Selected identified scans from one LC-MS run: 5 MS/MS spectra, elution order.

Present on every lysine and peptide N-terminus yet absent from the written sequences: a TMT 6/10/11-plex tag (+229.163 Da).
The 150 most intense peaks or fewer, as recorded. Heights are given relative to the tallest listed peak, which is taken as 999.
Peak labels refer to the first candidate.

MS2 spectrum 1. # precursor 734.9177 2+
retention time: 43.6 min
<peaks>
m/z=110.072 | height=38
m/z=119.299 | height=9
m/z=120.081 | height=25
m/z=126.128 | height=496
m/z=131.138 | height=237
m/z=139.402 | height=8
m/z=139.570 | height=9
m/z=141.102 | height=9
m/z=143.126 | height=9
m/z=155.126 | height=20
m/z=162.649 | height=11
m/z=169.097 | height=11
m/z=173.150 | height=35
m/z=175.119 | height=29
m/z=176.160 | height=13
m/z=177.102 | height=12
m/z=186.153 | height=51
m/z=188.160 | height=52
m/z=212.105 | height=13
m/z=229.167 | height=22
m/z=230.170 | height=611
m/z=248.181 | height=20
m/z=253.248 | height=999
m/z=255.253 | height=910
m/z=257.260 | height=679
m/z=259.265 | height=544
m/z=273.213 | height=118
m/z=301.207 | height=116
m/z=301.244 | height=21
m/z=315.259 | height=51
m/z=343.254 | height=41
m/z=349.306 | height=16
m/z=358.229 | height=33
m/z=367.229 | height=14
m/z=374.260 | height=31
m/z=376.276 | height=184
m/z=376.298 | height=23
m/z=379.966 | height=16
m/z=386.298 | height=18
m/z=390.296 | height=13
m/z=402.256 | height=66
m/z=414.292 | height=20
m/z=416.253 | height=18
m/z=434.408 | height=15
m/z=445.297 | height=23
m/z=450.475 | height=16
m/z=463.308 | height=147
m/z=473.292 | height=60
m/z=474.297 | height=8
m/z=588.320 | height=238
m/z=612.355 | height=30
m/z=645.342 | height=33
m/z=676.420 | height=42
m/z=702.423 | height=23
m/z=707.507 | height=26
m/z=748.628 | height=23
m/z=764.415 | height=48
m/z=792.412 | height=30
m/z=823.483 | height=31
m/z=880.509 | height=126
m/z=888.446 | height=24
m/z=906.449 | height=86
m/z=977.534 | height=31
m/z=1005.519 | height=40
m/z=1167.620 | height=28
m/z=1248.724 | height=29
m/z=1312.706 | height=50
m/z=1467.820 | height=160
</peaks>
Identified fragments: y1 +K at 376.276; y2 +S at 463.308; y4 +NV at 676.420; y5 +F at 823.483; y6 +G at 880.509; y9 +TAD at 1167.620; b1 +A at 301.207; b2 +T at 402.256; b3 +A at 473.292; b4 +D at 588.320; b5 +G at 645.342; b6 +F at 792.412; b7 +N at 906.449; b8 +V at 1005.519; y7-H2O at 977.534; b7-H2O at 888.446; a1 at 273.213; a2 at 374.260; a3 at 445.297; a6 at 764.415; p at 1467.820; immonium F at 120.081; whole tag at 230.170; reporter ion at 126.128; reporter ion at 131.138; b3 13C at 474.297
First choice: ATADGFNVSK picked at isotope +1 [99%]

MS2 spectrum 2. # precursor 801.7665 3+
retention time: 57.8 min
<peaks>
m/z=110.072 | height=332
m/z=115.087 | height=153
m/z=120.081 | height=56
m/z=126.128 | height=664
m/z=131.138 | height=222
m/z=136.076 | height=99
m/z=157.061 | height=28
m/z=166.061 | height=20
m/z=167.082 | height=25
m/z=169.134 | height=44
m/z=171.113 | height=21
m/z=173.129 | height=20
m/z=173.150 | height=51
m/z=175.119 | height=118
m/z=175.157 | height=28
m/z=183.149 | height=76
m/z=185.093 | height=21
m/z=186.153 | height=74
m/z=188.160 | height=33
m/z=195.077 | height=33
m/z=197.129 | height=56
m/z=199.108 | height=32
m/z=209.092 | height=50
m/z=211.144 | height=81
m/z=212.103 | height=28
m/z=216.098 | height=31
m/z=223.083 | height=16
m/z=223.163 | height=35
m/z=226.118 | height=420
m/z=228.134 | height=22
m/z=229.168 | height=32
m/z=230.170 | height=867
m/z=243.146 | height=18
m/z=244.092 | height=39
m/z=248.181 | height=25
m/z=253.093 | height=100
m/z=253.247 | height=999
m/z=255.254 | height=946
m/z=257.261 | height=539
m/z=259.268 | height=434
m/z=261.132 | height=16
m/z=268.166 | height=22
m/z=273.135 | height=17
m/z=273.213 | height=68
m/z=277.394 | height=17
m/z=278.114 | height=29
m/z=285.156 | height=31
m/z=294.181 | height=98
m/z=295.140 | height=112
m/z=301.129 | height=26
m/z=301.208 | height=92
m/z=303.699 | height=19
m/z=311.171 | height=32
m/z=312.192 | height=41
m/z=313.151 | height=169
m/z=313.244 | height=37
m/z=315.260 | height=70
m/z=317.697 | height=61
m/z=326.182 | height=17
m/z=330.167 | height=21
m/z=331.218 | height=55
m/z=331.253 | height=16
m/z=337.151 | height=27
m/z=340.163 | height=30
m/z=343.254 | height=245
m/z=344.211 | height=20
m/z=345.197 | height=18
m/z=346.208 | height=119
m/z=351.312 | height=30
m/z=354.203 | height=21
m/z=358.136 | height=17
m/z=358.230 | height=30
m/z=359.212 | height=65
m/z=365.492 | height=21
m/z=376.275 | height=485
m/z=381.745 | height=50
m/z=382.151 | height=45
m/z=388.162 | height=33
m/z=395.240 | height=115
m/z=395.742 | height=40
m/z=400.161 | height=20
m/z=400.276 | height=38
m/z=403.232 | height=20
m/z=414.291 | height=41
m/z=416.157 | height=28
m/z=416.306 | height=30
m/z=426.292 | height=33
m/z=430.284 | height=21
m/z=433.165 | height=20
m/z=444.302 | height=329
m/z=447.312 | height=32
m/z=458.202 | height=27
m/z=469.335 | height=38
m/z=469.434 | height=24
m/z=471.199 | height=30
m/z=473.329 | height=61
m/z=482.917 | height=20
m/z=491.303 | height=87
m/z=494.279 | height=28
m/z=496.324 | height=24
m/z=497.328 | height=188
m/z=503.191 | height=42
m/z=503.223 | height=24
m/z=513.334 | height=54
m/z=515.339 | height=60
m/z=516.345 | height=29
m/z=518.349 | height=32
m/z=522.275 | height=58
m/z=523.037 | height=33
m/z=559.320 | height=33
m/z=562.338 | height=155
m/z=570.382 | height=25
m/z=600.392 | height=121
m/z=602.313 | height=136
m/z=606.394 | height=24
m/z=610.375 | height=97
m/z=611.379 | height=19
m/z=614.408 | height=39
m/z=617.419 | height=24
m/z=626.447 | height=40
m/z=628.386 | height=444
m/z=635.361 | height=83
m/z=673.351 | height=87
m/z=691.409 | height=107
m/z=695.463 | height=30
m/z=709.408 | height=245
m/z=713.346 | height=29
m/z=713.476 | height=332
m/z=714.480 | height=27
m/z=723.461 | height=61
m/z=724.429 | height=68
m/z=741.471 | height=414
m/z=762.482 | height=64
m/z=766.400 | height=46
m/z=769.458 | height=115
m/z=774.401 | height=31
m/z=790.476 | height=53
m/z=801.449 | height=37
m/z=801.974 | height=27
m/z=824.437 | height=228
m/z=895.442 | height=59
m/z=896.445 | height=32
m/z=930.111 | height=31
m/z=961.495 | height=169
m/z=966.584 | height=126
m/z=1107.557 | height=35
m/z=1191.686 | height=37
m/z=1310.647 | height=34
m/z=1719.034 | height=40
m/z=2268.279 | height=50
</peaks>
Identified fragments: y1 +K at 376.275; y2 +D at 491.303; y3 +A at 562.338; y4 +F at 709.408; y5 +D at 824.437; y6 +H at 961.495; b1 +L at 343.254; b2 +T at 444.302; b4 +PS at 628.386; b5 +I at 741.471; b7 +PQ at 966.584; b9 +PQ at 1191.686; b2-H2O at 426.292; b4-H2O at 610.375; b5-H2O at 723.461; a1 at 315.260; a2 at 416.306; a4 at 600.392; a5 at 713.476; internal-PQS-H2O at 295.140; internal-PQS at 313.151; internal-SYH at 388.162; internal-HDF at 400.161; internal-YHD at 416.157; internal-HDFA at 471.199; internal-SYHD at 503.191; immonium H at 110.072; immonium F at 120.081; immonium Y at 136.076; whole tag at 230.170; reporter ion at 126.128; reporter ion at 131.138; b4-H2O 13C at 611.379; a5 13C at 714.480
First choice: LTPSIPQPQSYHDFADK picked at isotope +1 [99%]

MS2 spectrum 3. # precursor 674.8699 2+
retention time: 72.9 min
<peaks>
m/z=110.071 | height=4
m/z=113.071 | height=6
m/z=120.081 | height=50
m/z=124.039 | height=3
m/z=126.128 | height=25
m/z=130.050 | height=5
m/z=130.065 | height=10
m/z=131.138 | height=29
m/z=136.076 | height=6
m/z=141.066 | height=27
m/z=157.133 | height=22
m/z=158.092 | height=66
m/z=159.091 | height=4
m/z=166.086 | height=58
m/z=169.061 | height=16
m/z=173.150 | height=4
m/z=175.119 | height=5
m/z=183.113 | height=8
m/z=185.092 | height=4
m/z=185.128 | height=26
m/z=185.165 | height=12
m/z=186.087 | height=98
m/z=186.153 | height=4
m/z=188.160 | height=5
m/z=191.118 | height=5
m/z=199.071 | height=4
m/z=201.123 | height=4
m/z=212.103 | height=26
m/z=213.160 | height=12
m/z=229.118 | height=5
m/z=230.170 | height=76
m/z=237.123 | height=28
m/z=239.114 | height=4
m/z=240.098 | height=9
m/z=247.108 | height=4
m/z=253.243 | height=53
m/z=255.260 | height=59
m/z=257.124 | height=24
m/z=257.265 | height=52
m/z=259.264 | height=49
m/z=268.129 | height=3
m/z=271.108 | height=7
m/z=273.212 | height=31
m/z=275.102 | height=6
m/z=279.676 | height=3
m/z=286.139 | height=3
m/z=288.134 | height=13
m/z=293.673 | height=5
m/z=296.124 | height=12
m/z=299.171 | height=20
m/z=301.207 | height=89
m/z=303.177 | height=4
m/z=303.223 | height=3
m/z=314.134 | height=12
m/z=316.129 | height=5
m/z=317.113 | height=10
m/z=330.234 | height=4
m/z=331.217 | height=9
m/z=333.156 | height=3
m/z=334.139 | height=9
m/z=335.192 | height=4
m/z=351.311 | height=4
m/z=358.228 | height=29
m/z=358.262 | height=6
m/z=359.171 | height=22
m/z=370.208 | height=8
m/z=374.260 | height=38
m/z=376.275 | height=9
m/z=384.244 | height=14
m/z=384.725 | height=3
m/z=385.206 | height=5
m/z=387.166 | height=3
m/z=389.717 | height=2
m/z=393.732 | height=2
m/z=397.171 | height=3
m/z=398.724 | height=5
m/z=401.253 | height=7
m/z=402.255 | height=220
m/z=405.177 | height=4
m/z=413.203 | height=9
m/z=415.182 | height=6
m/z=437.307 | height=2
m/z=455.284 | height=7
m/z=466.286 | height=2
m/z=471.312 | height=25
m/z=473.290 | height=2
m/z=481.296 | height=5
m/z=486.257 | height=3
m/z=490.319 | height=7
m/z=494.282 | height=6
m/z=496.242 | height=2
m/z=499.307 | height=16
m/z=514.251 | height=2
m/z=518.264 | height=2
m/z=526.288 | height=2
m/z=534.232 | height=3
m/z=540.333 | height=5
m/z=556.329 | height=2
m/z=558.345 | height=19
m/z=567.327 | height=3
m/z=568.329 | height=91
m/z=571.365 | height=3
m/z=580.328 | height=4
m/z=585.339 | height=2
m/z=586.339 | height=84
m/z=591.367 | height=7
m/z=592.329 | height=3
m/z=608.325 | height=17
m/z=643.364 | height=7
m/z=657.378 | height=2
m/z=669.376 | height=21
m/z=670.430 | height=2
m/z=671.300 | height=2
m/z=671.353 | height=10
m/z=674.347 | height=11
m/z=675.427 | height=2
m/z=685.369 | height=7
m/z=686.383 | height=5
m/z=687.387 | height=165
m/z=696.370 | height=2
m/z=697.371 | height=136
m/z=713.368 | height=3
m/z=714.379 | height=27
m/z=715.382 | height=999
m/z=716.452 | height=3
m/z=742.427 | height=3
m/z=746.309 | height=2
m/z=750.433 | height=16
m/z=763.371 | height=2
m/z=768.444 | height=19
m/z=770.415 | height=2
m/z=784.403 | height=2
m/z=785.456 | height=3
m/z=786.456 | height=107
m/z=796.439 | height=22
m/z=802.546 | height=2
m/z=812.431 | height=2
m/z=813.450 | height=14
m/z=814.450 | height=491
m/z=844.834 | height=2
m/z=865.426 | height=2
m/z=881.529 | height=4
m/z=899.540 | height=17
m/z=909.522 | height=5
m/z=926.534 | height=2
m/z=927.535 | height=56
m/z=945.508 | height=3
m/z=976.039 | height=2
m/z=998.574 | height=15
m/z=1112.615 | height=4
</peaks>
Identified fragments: y1 +F at 166.086; y2 +A at 237.123; b1 +A at 301.207; b2 +T at 402.255; b3 +P at 499.307; b4 +S at 586.339; b5 +E at 715.382; b6 +V at 814.450; b7 +L at 927.535; b8 +A at 998.574; b9 +N at 1112.615; y3-H2O at 333.156; y3-NH3 at 334.139; y4-NH3 at 405.177; y5-NH3 at 518.264; b2-H2O at 384.244; b3-H2O at 481.296; b4-H2O at 568.329; b5-H2O at 697.371; b6-H2O at 796.439; b7-H2O at 909.522; a1 at 273.212; a2 at 374.260; a3 at 471.312; a4 at 558.345; a5 at 687.387; a6 at 786.456; a7 at 899.540; internal-LA-CO at 157.133; internal-AN-CO at 158.092; internal-PS at 185.092; internal-LA at 185.128; internal-VL-CO at 185.165; internal-AN at 186.087; internal-EV-CO at 201.123; internal-VL at 213.160; internal-EV at 229.118; internal-ANA at 257.124; internal-TPS-H2O at 268.129; internal-TPS at 286.139; internal-PSE-H2O at 296.124; internal-LAN at 299.171; internal-PSE at 314.134; internal-LANA at 370.208; internal-PSEV at 413.203; internal-TPSE at 415.182; internal-PSEVL at 526.288; immonium F at 120.081; whole tag at 230.170; reporter ion at 126.128; reporter ion at 131.138
First choice: ATPSEVLANAF [99%]

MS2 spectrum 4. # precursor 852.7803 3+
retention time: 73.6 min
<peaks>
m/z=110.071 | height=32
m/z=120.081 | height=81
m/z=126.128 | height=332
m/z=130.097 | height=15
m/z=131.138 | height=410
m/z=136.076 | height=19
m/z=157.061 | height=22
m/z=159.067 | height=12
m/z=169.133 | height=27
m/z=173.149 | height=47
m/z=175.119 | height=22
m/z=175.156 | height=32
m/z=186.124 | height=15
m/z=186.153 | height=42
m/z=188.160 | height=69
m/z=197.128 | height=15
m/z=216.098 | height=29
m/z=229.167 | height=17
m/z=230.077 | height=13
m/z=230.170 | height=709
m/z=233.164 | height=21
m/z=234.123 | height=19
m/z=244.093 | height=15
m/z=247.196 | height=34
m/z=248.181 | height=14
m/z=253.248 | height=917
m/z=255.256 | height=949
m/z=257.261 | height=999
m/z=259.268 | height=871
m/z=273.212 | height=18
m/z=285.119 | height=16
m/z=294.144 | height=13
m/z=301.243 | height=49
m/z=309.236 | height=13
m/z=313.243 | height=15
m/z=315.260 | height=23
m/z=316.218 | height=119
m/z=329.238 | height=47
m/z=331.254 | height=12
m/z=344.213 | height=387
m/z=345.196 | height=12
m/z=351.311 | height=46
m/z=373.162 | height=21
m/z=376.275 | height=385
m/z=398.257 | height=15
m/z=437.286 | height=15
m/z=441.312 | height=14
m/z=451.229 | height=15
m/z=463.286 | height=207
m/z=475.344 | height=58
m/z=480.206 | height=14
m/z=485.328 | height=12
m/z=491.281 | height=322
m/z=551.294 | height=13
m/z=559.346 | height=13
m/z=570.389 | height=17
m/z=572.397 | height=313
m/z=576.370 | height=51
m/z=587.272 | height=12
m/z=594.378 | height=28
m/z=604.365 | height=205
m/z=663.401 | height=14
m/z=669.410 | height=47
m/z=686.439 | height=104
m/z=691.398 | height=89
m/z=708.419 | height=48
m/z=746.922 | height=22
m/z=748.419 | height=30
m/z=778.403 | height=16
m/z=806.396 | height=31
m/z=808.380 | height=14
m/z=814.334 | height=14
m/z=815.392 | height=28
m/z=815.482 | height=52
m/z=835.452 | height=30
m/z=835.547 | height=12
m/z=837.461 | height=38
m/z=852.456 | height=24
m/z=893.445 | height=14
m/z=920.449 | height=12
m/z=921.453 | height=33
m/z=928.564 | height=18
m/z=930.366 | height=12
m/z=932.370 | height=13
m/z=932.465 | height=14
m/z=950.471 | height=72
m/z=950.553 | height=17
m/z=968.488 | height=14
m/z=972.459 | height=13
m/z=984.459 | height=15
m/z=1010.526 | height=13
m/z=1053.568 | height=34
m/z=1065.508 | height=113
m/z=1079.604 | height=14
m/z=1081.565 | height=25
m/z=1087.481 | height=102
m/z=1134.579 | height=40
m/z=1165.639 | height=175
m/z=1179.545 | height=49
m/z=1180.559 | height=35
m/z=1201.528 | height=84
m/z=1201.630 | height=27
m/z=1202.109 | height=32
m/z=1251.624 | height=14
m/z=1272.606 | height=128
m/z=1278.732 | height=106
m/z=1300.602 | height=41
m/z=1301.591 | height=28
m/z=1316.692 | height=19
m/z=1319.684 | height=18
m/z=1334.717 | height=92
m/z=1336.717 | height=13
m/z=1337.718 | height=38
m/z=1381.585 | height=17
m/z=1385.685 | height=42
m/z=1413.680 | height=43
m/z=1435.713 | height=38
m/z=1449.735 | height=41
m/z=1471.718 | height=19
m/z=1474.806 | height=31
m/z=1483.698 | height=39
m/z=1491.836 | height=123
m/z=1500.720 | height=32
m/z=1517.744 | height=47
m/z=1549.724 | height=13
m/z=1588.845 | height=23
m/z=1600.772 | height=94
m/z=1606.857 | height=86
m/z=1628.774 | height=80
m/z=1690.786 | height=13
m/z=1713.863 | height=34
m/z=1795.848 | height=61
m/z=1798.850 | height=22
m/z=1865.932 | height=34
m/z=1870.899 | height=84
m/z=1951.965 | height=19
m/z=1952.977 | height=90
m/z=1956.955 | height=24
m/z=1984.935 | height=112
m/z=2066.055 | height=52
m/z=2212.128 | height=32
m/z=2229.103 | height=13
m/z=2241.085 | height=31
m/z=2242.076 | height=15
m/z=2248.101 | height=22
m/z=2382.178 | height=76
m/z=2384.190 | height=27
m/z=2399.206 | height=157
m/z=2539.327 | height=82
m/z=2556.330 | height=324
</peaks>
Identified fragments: y1 +K at 376.275; y2 +V at 475.344; y3 +P at 572.397; y4 +N at 686.439; y5 +E at 815.482; y6 +I at 928.564; y12 at 1606.857; y15 +GSD at 1865.932; y16 +S at 1952.977; y17 +L at 2066.055; b1 +N at 344.213; b2 +F at 491.281; b3 +L at 604.365; b4 +S at 691.398; b5 +G at 748.419; b6 +S at 835.452; b7 +D at 950.471; b8 +D[+21.9819] at 1087.481; b9 +N at 1201.528; b10 +V at 1300.602; b11 +I at 1413.680; b12 +S at 1500.720; b13 +Q at 1628.774; b15 +IE at 1870.899; b16 +N at 1984.935; y4-NH3 at 669.410; y12-H2O at 1588.845; b7-H2O at 932.465; b12-NH3 at 1483.698; a1 at 316.218; a2 at 463.286; a3 at 576.370; a4 at 663.401; a10 at 1272.606; a11 at 1385.685; a13 at 1600.772; a16 at 1956.955; p at 2556.330; immonium F at 120.081; whole tag at 230.170; reporter ion at 126.128; reporter ion at 131.138
First choice: NFLSGSDDNVISQIENPVK with a sodium ion in place of a proton (+21.982 Da) (unlocalised) [90%]

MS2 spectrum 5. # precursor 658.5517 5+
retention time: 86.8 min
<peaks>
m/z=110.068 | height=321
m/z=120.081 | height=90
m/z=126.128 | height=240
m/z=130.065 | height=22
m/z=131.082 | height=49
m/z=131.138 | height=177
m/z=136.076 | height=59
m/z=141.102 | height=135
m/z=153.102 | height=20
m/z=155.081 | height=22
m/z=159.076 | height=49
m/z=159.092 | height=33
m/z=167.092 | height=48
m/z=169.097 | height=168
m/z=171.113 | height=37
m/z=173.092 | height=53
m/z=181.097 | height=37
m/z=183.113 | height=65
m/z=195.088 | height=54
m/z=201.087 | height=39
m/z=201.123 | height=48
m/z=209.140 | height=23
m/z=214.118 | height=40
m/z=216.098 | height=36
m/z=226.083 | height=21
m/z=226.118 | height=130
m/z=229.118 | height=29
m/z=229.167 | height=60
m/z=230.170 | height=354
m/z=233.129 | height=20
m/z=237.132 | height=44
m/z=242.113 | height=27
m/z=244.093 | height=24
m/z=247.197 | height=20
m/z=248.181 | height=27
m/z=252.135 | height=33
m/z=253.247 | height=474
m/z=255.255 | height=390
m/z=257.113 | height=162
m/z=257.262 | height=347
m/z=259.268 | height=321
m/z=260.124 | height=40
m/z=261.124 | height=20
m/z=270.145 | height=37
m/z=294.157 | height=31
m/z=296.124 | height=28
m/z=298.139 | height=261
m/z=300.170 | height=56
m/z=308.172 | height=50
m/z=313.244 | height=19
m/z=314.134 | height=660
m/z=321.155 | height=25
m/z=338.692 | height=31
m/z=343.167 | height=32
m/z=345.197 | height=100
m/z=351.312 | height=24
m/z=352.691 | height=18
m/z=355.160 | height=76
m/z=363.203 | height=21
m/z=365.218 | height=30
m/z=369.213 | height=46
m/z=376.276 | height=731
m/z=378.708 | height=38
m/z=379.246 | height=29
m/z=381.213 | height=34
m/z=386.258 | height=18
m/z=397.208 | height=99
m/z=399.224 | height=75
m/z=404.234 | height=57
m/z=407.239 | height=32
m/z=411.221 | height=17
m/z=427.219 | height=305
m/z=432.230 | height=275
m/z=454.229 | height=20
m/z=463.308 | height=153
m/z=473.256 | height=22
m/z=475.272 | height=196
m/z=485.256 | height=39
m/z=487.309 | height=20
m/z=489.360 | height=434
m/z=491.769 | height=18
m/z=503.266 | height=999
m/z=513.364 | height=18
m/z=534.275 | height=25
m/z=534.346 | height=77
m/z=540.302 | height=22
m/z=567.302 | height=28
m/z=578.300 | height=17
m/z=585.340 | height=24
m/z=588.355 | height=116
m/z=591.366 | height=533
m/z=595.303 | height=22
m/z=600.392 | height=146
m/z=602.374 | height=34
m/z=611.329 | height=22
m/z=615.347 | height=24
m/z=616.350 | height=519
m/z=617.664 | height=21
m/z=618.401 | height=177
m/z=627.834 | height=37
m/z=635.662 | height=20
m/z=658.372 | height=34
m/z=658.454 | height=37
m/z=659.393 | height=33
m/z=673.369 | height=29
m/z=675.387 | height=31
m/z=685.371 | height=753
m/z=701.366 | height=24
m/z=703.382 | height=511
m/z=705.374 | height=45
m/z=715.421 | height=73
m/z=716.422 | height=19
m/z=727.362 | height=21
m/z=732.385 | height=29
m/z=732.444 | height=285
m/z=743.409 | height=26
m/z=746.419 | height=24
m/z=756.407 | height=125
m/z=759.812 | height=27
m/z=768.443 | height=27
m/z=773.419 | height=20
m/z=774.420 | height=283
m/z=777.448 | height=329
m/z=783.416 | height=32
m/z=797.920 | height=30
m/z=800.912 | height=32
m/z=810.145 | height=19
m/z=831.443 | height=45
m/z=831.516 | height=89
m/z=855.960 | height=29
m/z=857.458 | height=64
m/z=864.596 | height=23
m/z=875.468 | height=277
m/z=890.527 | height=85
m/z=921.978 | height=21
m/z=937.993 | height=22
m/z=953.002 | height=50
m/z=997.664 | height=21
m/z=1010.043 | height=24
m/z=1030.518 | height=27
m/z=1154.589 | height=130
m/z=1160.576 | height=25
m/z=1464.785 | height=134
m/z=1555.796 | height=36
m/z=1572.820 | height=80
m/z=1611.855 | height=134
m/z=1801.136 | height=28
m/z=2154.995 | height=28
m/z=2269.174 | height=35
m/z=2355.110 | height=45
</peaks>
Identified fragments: y1 +K at 376.276; y2 +L at 489.360; y3 +E at 618.401; y4 +N at 732.444; y5 +V at 831.516; y6²⁺ +E[+21.9819] at 491.769; y11 at 1464.785; y12 +F at 1611.855; y13²⁺ +V at 855.960; y15²⁺ +GH at 953.002; y16³⁺ +L at 673.369; b1 +D at 345.197; b2 +S at 432.230; b3 +A at 503.266; b4 +I at 616.350; b5 +S at 703.382; b6 +A at 774.420; b7 +T at 875.468; y3-H2O at 600.392; y4-NH3 at 715.421; y12-NH3²⁺ at 797.920; b3-H2O at 485.256; b5-H2O at 685.371; b6-H2O at 756.407; b7-H2O at 857.458; b10-H2O at 1154.589; a2 at 404.234; a3 at 475.272; a4 at 588.355; a5 at 675.387; a6 at 746.419; internal-SA-CO at 131.082; internal-PA-CO at 141.102; internal-AT-H2O at 155.081; internal-SA at 159.076; internal-GH-CO at 167.092; internal-PA at 169.097; internal-LG at 171.113; internal-AT at 173.092; internal-IS-H2O at 183.113; internal-GH at 195.088; internal-AE at 201.087; internal-IS at 201.123; internal-HV-CO at 209.140; internal-VN at 214.118; internal-NE-CO at 216.098; internal-NE-H2O at 226.083; internal-PQ at 226.118; internal-EV at 229.118; internal-HV at 237.132; internal-SAT-H2O at 242.113; internal-NE at 244.093; internal-ATP-H2O at 252.135; internal-SAT at 260.124; internal-ATP at 270.145; internal-GHV at 294.157; internal-PAE at 298.139; internal-LGH at 308.172; internal-PAEV at 397.208; internal-EVLG at 399.224; internal-VLGH at 407.239; immonium F at 120.081; whole tag at 230.170; reporter ion at 126.128; reporter ion at 131.138; y4-NH3 13C at 716.422
First choice: DSAISATPAEVLGHVFGLSPQEVNELK with a sodium ion in place of a proton (+21.982 Da) (unlocalised) [90%]

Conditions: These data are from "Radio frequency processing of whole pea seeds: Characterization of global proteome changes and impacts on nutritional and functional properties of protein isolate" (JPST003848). The sample was obtained from Lathyrus oleraceus subsp. oleraceus. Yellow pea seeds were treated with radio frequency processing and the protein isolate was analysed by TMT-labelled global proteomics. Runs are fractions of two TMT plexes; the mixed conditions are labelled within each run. Sample conditions: material: seed protein isolate. The digesting enzyme was trypsin. Instrument used: Q Exactive.